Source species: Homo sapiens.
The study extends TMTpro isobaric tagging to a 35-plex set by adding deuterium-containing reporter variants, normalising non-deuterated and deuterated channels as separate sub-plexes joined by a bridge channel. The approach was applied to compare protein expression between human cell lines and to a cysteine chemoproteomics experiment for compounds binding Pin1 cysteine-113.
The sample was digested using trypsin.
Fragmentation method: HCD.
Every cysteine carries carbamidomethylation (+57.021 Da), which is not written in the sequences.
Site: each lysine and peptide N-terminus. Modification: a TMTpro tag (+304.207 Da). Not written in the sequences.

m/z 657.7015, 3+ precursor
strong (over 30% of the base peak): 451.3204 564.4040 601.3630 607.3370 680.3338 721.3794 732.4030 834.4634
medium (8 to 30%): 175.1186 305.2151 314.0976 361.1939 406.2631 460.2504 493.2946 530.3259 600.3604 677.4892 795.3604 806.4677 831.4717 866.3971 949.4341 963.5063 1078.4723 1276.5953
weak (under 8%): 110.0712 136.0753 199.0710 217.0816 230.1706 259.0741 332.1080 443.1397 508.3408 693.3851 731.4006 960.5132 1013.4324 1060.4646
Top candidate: TSNNIEDDTILK
Assignment confidence: confident
PTMs: only the fixed ones
Molecular formula: C72[13C]14H145N17[15N]4O30
Precursor mass error: +0.5 ppm
Bond coverage: 9 of 11
Source protein: Erythroid differentiation-related factor 1 (EDRF1, Q3B7T1)
Protein's organism: Homo sapiens
Order taken from the database: D7-T9
Assigned peaks: b4 (721.38), y2 (564.40), y1 (451.32), b5 (834.46), b3 (607.34), b1 (406.26), b6 (963.51), y3 (677.49), b9-18 (1276.60), int(DDT-18) (314.10), intact tag (305.22), a5 (806.47), b2 (493.29), a4 (693.39), int(DT-18) (199.07), int(DT) (217.08), int(DDT) (332.11)